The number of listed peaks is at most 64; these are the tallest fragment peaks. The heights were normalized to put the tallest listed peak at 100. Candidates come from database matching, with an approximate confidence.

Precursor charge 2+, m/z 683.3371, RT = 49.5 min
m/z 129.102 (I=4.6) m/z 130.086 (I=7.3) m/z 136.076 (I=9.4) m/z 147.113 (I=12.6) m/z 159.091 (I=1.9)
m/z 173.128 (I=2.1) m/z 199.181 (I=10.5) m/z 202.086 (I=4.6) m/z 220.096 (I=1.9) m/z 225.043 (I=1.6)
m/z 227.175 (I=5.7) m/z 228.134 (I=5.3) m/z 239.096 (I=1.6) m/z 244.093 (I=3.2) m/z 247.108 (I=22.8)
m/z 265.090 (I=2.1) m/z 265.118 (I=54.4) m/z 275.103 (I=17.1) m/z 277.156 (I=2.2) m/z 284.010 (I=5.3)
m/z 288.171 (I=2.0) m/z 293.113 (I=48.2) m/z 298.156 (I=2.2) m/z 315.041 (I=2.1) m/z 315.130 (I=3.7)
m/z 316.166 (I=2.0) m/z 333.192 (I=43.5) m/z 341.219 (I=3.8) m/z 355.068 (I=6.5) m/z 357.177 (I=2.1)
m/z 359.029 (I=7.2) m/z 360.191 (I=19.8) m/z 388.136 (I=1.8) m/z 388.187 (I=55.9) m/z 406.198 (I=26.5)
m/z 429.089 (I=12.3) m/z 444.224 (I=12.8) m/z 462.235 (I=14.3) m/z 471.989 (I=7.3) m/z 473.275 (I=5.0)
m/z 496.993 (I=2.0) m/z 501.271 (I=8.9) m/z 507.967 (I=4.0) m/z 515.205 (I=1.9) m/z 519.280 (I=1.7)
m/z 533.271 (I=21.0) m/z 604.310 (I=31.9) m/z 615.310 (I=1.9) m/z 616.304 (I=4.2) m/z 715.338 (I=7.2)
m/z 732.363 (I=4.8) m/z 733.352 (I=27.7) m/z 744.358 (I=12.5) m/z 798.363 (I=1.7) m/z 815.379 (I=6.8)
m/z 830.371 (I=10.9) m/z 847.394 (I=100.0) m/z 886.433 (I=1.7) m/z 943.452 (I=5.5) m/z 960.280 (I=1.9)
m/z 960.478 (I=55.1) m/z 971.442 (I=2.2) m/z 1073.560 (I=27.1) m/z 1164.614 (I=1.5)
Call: EYLLNQ[+0.9840]AAEWK
Reliability: 0.95
PTMs: deamidation on Q6
Chemical formula: C63H92N14O20
Calculated mass: 1364.6612 Da
Explained intensity: 83%
Bond coverage: 9 of 10
Observed mass: 1364.660 Da
Assignments:
- 129.10: y1-H2O
- 130.09: y1-NH3
- 136.08: imm Y
- 147.11: y1
- 159.09: imm W
- 199.18: int LL-CO
- 227.18: int LL
- 228.13: int LN
- 244.09: int NQ[+0.9840]
- 265.12: a2
- 275.10: b2-H2O
- 277.16: int YL
- 293.11: b2
- 315.13: int NQ[+0.9840]A
- 316.17: y2-NH3
- 333.19: y2
- 341.22: int LLN
- 357.18: int LNQ[+0.9840]
- 388.19: b3-H2O
- 406.20: b3
- 444.22: y3-H2O
- 462.24: y3
- 501.27: b4-H2O
- 519.28: b4
- 533.27: y4
- 604.31: y5
- 615.31: b5-H2O
- 616.30: b5-NH3
- 715.34: y6-H2O
- 733.35: y6
- 744.36: b6-H2O
- 830.37: y7-NH3
- 847.39: y7
- 886.43: b8-H2O
- 943.45: y8-NH3
- 960.48: y8
- 1073.56: y9

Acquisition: The sample comes from Homo sapiens. Digestion protease: trypsin. MS2 fragmentation method: HCD.